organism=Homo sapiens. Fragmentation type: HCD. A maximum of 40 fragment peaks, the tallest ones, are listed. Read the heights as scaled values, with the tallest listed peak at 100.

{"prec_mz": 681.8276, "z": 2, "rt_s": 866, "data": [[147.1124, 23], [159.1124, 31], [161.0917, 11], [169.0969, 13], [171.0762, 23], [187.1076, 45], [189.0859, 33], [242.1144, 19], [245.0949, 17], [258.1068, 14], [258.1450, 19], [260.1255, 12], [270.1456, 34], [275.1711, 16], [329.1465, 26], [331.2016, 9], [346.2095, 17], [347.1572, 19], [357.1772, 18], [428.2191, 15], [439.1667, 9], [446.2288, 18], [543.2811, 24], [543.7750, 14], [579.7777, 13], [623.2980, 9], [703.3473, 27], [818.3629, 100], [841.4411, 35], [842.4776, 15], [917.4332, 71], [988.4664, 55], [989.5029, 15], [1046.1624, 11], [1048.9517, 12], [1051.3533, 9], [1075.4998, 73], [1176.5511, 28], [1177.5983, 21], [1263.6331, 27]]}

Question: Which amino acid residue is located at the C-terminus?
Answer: Residue: lysine (K).

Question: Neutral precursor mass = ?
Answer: 1361.641 Da, found by subtracting 1.00728 from the m/z and multiplying the difference by 2.

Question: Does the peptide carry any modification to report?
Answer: Modifications to report: none.

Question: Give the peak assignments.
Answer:
* 147.1124 = y1
* 275.1711 = y2
* 346.2095 = y3
* 818.3629 = y7
* 917.4332 = y8
* 988.4664 = y9
* 1075.4998 = y10
* 1176.5511 = y11
* 187.1076 = b2
* 446.2288 = b5
* 258.1450 = y2-NH3
* 579.7777 = y11-H2O++
* 169.0969 = b2-H2O
* 270.1456 = b3-H2O
* 357.1772 = b4-H2O
* 428.2191 = b5-H2O
* 159.1124 = a2
* 161.0917 = internal-ST-CO
* 171.0762 = internal-ST-H2O
* 189.0859 = internal-ST
* 242.1144 = internal-TSA-H2O
* 260.1255 = internal-TSA
* 329.1465 = internal-VDN
* 347.1572 = internal-STSA

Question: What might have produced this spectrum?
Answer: VSTSAVDNNEAQK [near certain, 99%]

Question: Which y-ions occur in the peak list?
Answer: y1, y2, y3, y7, y8, y9, y10 and y11.

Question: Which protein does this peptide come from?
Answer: RNA-binding protein 26 (RBM26, Q5T8P6), residues 713 to 725.

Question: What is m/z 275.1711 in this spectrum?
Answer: The signal at m/z 275.1711 is annotated y2: the last 2 residues (QK), charge 1+.